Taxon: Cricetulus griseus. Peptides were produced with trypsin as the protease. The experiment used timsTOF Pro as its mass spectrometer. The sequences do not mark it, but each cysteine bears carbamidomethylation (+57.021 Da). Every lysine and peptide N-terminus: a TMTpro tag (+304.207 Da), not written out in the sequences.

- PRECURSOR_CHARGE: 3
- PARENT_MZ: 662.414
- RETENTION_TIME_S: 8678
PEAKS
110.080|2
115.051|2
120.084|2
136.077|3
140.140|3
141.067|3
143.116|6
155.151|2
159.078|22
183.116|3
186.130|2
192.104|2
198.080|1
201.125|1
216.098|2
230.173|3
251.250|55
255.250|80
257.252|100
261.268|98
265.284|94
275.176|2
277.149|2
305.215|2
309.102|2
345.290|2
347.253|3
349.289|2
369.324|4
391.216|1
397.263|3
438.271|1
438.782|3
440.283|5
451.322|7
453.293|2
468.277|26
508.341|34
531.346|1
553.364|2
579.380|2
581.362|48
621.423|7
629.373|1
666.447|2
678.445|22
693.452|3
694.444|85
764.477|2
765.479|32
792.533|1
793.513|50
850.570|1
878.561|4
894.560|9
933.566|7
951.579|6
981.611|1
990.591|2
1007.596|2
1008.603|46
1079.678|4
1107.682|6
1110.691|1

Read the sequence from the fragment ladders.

Converting the precursor at m/z 662.414 (3+) to neutral mass gives 1984.220 Da.

y-ion ladder, read starting at the C-terminus, from H2O plus a proton (19.018):
y1 451.322: +432.304 = K(+304.21)
y2 508.341: +57.019 = G
y3 621.423: +113.082 = L/I
y4 678.445: +57.022 = G
y5 765.479: +87.034 = S
y6 878.561: +113.082 = L/I
From: last y ion; to: whole peptide (MH+); difference: 1106.67 = a gap (residues unknown)

Series: b; read from: N-terminus; start: a proton (1.007):
b1 468.277: +467.270 = Y with the terminal +304.21
b2 581.362: +113.085 = L/I
b3 694.444: +113.082 = L/I
b4 793.513: +99.069 = V
b5 894.560: +101.047 = T
b6 951.579: +57.019 = G
b7 1008.603: +57.024 = G

Across the two ladders, b 1008.603 to the complement of y 878.561: 99.07 = V

Assigned peptide YILVTGGVISGIGK, theoretical mass 1984.222 Da. The ladders do not distinguish L from I.

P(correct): 99%
Explained peaks: 115.051 internal GG; 136.077 imm. Y; 141.067 internal TG-H2O; 159.078 internal TG; 201.125 internal VT; 216.098 internal TGG; 305.215 tag ion; 440.283 a1; 451.322 y1; 468.277 b1; 508.341 y2; 553.364 a2; 581.362 b2; 621.423 y3; 666.447 a3; 678.445 y4; 694.444 b3; 765.479 y5; 793.513 b4; 878.561 y6; 894.560 b5; 933.566 b6-H2O; 951.579 b6; 990.591 b7-H2O; 1008.603 b7